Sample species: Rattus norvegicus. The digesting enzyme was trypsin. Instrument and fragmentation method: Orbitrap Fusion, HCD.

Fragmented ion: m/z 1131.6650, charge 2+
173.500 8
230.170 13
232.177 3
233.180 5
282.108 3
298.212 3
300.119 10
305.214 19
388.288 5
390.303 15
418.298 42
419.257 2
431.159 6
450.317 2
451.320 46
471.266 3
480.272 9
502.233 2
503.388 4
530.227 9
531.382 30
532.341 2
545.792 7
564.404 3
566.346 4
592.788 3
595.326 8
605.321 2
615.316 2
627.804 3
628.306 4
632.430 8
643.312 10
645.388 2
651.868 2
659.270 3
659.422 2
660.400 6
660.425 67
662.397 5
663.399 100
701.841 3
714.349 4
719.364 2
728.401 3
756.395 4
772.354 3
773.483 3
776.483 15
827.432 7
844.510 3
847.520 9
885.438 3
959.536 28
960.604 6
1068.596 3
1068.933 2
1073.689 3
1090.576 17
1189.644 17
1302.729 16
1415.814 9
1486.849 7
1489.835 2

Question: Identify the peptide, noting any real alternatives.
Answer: [TMTpro]-LLEPSDMVLLAIPDK[TMTpro]
Confidence: 0.99

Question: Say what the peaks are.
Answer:
663.399 → y3
660.425 → b3
451.320 → y1
418.298 → b1
531.382 → b2
959.536 → b6
305.214 → cleaved tag
1189.644 → b8
1090.576 → b7
1302.729 → b9
776.483 → y4
390.303 → a1
300.119 → int(PSD)
643.312 → int(PSDMVL)
530.227 → int(PSDMV)
1415.814 → b10
847.520 → y5
632.430 → a3
1486.849 → b11
431.159 → int(PSDM)
960.604 → y6
566.346 → y2
503.388 → a2
1073.689 → y7
298.212 → int(LLA)
282.108 → int(PSD-18)
844.510 → b5
645.388 → y3-18

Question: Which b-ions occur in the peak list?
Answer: b1, b2, b3, b5, b6, b7, b8, b9, b10 and b11.

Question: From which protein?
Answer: EH domain binding protein 1 (Ehbp1, F1LVX2), residues 524 to 538; the same sequence is also encoded elsewhere (other genes: 1).

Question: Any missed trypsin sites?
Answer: It has none.

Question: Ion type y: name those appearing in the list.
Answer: y1, y2, y3, y4, y5, y6 and y7.